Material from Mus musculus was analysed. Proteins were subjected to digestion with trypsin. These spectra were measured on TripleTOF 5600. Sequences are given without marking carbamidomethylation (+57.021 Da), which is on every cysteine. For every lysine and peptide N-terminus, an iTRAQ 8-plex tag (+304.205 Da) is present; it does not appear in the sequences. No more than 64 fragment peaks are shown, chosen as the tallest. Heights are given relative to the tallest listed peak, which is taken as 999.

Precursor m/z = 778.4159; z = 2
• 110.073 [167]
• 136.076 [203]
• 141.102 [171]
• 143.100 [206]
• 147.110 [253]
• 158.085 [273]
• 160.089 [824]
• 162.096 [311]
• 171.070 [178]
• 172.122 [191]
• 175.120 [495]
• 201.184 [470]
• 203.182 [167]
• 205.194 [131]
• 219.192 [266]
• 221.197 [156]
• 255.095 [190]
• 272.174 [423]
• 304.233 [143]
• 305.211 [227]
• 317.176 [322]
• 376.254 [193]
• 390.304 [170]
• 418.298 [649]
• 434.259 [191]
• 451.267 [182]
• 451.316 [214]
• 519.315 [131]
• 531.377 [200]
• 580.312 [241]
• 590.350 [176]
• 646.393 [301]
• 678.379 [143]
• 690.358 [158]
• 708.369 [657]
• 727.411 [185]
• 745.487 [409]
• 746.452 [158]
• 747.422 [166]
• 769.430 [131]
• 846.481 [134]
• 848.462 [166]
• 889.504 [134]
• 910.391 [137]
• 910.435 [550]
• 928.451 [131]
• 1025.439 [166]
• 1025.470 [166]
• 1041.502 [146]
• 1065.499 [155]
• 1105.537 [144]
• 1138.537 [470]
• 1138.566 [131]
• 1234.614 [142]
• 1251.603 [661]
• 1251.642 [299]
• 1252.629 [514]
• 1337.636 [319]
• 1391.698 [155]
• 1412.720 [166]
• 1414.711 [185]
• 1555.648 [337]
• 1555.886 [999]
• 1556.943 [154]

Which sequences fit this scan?
LLDSDQELYR
Confidence in the match: 0.99

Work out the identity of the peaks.
136.076 [immonium Y] | 175.120 [y1] | 305.211 [intact tag] | 390.304 [a1] | 418.298 [b1] | 451.267 [y3] | 531.377 [b2] | 580.312 [y4] | 690.358 [y5-H2O] | 708.369 [y5] | 848.462 [b5] | 910.435 [y7] | 1025.439 [y8] | 1138.537 [y9]

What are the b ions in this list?
b1, b2 and b5.

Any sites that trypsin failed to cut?
No, none.

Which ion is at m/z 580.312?
Ion: y4. m/z: 580.312. Corresponds to the last 4 residues (ELYR), charge 1+.

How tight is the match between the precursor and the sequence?
Referenced to the computed m/z of 778.4171, the error is -1.5 ppm.